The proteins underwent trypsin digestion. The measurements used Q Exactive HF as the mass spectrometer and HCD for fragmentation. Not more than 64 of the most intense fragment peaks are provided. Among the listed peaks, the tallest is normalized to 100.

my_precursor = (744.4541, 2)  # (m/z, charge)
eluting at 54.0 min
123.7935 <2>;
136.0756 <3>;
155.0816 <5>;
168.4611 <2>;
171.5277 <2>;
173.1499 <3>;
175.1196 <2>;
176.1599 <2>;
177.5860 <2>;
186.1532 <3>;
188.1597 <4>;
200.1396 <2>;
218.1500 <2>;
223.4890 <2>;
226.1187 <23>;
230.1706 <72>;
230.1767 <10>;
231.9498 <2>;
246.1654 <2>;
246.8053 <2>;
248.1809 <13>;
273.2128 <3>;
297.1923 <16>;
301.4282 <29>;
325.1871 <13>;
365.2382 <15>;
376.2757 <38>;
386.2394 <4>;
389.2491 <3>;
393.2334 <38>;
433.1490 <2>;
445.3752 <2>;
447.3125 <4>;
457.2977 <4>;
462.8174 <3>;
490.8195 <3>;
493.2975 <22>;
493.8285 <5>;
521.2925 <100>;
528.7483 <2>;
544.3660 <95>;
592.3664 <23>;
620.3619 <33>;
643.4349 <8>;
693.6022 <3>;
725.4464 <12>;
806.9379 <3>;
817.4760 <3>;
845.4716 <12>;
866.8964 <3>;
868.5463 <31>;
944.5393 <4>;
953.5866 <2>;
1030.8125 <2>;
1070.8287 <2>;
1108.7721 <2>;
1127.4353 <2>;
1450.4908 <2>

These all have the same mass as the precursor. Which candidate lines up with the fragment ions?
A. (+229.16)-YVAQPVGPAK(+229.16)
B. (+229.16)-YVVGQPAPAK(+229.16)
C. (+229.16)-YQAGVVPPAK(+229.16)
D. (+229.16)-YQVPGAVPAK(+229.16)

Option D. Totals of matched b and y ions: 5 for A, 5 for B, 6 for C and 10 for D.

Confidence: 99%
Peak labels: 136.0756 [Imm-Y]; 155.0816 [PG internal]; 226.1187 [PGA internal]; 230.1706 [cleaved tag]; 325.1871 [QVP internal]; 365.2382 [a1]; 376.2757 [y1]; 393.2334 [b1]; 447.3125 [y2]; 493.2975 [a2]; 521.2925 [b2]; 544.3660 [y3]; 592.3664 [a3]; 620.3619 [b3]; 643.4349 [y4]; 817.4760 [a6]; 845.4716 [b6]; 868.5463 [y7]; 944.5393 [b7]